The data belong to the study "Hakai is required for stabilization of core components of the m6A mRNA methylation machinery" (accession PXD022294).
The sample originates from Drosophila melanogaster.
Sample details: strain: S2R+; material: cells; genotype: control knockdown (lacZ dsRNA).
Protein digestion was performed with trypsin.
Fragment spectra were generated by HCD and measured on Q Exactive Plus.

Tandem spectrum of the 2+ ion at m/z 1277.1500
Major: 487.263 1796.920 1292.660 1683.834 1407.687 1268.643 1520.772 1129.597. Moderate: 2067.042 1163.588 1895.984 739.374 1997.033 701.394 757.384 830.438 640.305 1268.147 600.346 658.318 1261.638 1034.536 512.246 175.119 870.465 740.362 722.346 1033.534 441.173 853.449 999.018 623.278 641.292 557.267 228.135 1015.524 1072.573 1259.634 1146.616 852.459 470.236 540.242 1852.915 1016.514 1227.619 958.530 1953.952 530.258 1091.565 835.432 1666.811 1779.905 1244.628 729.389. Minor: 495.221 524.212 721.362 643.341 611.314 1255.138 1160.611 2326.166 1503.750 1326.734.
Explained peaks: 175.119 = y1 +R, 487.263 = y4 +PTN, 600.346 = y5 +L, 701.394 = y6 +T, 830.438 = y7 +E, 958.530 = y8 +K, 1072.573 = y9 +N, 1129.597 = y10 +G, 1292.660 = y11 +Y, 1407.687 = y12 +D, 1520.772 = y13 +I, 1683.834 = y14 +Y, 1796.920 = y15 +L, 1895.984 = y16 +V, 1997.033 = y17 +T, 999.018 = y17^2, 1034.536 = y18^2 +A, 1091.565 = y19^2 +N, 2326.166 = y21 +GS, 1163.588 = y21^2, 1227.619 = y22^2 +Q, 228.135 = b2 +VQ, 557.267 = b6, 658.318 = b7 +T, 757.384 = b8 +V, 870.465 = b9 +L, 1033.534 = b10 +Y, 1146.616 = b11 +I, 1261.638 = b12 +D, 1852.915 = b17, 1953.952 = b18 +T, 2067.042 = b19 +L, 470.236 = y4-NH3, 1503.750 = y13-NH3, 1666.811 = y14-NH3, 1779.905 = y15-NH3, 540.242 = b6-NH3, 640.305 = b7-H2O, 641.292 = b7-NH3, 739.374 = b8-H2O, 740.362 = b8-NH3, 852.459 = b9-H2O, 853.449 = b9-NH3, 1015.524 = b10-H2O, 1016.514 = b10-NH3, 729.389 = a8, 1268.147 = parent-H2O^2, 1268.643 = parent-NH3^2
Best candidate: VQGSNATVLYIDYGNKETLPTNR (99%)
Matched intensity: 90%
Bond coverage: 19 of 22
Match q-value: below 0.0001
Protein: Staphylococcal nuclease domain-containing protein 1 (Tudor-SN, Q9W0S7)
Location: 774-796
Protein's organism: Drosophila melanogaster